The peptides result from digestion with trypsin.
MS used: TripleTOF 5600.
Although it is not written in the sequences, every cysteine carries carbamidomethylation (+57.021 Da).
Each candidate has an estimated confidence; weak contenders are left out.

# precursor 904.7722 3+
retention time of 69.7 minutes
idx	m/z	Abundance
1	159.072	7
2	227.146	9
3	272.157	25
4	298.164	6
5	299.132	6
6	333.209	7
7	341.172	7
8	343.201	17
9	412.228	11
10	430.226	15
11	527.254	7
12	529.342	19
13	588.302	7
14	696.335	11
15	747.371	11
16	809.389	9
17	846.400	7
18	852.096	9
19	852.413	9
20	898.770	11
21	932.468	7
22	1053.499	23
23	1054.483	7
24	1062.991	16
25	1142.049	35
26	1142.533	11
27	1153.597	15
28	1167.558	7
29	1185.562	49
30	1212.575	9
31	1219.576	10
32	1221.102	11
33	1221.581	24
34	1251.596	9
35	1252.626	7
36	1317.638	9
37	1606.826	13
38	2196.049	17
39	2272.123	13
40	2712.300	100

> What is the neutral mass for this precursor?
Evaluating 3 × (m/z − 1.00728) gives 2711.295 Da.

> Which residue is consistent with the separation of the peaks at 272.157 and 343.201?
A difference of 71.044 is observed; it matches alanine (A), residue mass 71.037.

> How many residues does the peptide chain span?
The peptide is 25 residues long.

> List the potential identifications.
#1 SALASSACTEQINKPTPM[Oxidation]LS[Phospho]PVSVK	high

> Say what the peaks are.
272.157 = b3+; 333.209 = y3+; 343.201 = b4+; 430.226 = b5+; 527.254 = y9++; 529.342 = y5+; 588.302 = b7+; 696.335 = y6+; 747.371 = y13++; 898.770 = parent-H2O+++; 932.468 = y16++; 1053.499 = y9+; 1054.483 = y18-NH3++; 1062.991 = y18++; 1142.049 = y20++; 1185.562 = y21++; 1212.575 = y22-NH3++; 1219.576 = b12+; 1251.596 = y11+; 1606.826 = y14+; 2196.049 = y19+; 2272.123 = y21-H3PO4+; 2712.300 = parent+

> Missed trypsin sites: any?
Zero missed sites.

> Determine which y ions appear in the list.
y3, y5, y6, y9, y11, y13, y14, y16, y18, y19, y20 and y21.